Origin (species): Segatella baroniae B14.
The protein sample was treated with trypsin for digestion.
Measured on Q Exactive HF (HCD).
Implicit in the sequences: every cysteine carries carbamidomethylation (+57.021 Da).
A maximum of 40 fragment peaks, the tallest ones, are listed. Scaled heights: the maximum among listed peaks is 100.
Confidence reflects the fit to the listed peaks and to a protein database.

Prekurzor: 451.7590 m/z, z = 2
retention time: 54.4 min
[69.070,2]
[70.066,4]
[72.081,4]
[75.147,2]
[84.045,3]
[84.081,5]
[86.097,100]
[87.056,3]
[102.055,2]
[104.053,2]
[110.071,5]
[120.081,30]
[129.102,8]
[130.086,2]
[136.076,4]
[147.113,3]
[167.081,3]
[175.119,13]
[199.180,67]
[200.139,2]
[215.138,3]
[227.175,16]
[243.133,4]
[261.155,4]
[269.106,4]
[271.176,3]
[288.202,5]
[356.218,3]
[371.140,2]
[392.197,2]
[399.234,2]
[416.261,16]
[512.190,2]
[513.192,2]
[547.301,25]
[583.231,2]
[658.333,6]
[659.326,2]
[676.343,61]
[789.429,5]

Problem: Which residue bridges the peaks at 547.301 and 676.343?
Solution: The separation is 129.042, consistent with glutamate (E) at residue mass 129.043.

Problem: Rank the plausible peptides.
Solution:
- LIEMGAIR [almost certain]

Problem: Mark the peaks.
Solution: imm(L/I) (86.10) | a(2) (199.18) | y(6) (676.34) | y(5) (547.30) | b(2) (227.18) | y(4) (416.26) | y(1) (175.12) | y(6)-H2O (658.33) | y(7) (789.43) | y(2) (288.20) | internal IE (243.13) | y(2)-NH3 (271.18) | b(3) (356.22) | internal IE-CO (215.14) | imm(E-H2O) (84.05) | imm(M) (104.05) | imm(E) (102.06) | y(4)-NH3 (399.23)